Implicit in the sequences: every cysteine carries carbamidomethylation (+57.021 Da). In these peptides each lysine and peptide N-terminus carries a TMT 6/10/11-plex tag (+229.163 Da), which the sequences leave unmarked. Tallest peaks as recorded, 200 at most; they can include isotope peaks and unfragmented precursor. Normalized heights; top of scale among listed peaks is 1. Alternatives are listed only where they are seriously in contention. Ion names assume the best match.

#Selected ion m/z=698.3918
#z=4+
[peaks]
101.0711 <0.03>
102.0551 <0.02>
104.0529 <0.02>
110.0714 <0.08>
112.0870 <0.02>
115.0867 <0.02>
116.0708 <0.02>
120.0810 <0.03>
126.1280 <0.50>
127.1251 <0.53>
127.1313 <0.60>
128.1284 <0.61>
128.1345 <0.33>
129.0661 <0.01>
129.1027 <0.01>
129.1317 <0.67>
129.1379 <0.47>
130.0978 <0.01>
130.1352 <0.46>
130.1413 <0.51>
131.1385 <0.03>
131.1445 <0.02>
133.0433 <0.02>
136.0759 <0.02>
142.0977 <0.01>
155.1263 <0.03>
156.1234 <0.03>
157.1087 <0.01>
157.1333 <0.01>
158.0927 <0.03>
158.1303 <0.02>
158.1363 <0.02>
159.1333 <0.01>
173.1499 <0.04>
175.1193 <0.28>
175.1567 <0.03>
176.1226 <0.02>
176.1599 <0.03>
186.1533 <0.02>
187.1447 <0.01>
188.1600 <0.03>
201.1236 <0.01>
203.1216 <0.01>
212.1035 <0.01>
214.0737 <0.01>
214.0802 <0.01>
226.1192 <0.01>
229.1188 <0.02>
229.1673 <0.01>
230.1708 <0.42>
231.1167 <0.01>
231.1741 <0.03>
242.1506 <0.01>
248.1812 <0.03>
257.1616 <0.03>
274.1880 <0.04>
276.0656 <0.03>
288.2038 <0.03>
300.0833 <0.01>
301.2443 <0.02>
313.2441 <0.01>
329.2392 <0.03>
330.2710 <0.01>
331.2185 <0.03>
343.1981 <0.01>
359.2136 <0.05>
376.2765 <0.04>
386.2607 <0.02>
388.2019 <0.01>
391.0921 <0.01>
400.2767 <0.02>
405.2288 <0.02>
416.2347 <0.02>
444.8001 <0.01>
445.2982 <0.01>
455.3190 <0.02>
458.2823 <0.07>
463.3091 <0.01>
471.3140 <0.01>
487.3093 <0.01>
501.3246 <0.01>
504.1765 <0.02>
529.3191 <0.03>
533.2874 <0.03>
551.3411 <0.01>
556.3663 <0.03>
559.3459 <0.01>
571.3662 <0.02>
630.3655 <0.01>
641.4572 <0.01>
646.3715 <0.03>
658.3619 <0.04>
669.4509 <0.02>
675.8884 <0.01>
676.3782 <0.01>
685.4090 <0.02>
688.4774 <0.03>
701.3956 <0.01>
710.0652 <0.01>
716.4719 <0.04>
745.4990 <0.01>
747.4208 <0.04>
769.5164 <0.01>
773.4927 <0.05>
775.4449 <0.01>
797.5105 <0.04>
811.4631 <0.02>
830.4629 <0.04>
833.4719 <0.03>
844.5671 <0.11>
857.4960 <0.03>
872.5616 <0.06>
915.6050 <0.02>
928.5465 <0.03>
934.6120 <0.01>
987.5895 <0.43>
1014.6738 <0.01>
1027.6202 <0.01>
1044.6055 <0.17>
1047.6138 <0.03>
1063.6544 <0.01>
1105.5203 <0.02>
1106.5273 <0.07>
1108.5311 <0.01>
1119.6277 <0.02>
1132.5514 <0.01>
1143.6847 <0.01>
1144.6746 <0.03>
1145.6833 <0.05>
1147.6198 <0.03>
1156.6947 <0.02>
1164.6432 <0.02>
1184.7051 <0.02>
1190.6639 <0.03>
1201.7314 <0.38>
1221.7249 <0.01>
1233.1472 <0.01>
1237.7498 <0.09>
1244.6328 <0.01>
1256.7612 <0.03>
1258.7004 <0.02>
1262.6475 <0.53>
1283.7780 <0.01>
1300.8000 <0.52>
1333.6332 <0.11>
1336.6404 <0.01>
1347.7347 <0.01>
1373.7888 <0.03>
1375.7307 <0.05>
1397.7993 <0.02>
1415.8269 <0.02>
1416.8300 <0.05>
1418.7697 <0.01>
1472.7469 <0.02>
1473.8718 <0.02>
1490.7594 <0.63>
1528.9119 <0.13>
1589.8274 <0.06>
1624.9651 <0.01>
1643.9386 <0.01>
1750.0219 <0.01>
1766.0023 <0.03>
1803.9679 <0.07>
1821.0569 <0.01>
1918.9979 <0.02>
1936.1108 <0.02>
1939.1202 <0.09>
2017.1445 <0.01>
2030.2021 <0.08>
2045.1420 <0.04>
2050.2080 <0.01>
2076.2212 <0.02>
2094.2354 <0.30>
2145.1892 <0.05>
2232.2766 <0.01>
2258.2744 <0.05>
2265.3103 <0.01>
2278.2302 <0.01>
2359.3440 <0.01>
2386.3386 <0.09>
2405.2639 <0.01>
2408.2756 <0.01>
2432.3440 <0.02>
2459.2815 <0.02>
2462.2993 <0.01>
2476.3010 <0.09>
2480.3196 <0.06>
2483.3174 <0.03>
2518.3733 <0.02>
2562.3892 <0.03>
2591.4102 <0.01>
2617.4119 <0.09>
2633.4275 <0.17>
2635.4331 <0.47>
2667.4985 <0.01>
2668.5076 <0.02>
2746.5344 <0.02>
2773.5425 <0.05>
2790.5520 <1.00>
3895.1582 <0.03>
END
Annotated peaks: 101.07 (imm. Q); 102.06 (imm. E); 104.05 (imm. M); 112.09 (imm. R-NH3); 126.13 (tag reporter); 127.13 (tag reporter); 127.13 (tag reporter); 128.13 (tag reporter); 128.13 (tag reporter); 129.13 (tag reporter); 129.14 (tag reporter); 130.14 (tag reporter); 130.14 (tag reporter); 131.14 (tag reporter); 131.14 (tag reporter); 133.04 (imm. C(cam)); 157.11 (y1-H2O); 158.09 (y1-NH3); 175.12 (y1); 176.12 (y1 13C); 201.12 (int DI-CO); 203.12 (int MV-CO); 229.12 (int DI); 230.17 (cleaved tag); 231.12 (int MV); 231.17 (cleaved tag 13C); 242.15 (int IQ); 257.16 (y2-NH3); 274.19 (y2); 276.07 (int DC); 331.22 (a1); 343.20 (int TIQ); 359.21 (b1); 388.20 (y3-NH3); 391.09 (int DCD); 405.23 (y3); 455.32 (int PK); 504.18 (int DCDI); 533.29 (y4); 556.37 (int PKT); 646.37 (y5); 669.45 (int PKTI); 688.48 (a2); 716.47 (b2); 745.50 (a3); 747.42 (y6); 773.49 (b3); 797.51 (int PKTIQ); 844.57 (a4); 872.56 (b4); 928.55 (int PKTIQM); 987.59 (b5); 1119.63 (a6); 1147.62 (b6); 1184.71 (y8-NH3); 1201.73 (y8); 1244.63 (b7-H2O); 1262.65 (b7); 1283.78 (y9-NH3); 1300.80 (y9); 1347.73 (a8); 1375.73 (b8); 1415.83 (y10); 1472.75 (b9-H2O); 1490.76 (b9); 1528.91 (y11); 1589.83 (b10); 1643.94 (y12); 1803.97 (y13); 1919.00 (y14); 2145.19 (b13); 2258.27 (b14); 2386.34 (b15); 2432.34 (y17); 2790.55 (parent)
Peptide: EKGVDCDIDVPKTIQMVR [0.99]
Molecular formula: C112[13C]12H211N28[15N]3O36S2
Precursor error: -0.3 ppm
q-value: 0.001
Species: Homo sapiens
Observed mass: 2789.538 Da
Residues the ladder does not order: P11-K12

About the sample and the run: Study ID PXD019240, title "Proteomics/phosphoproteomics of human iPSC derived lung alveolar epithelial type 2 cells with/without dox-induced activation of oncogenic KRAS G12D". The sample under study is from Homo sapiens. Conditions of this sample: strain: iPSC line with NKX2-1 GFP and SFTPC tdTomato reporters; material: iPSC-derived alveolar epithelial type 2 cells; genotype: doxycycline-inducible KRAS G12D in AAVS1; extract: whole proteome; tmt mix: doxycycline vs vehicle. Enzyme: trypsin. The mass spectrometer was Q Exactive HF-X. Fragment peaks have been charge-reduced to 1+ wherever their charge could be determined.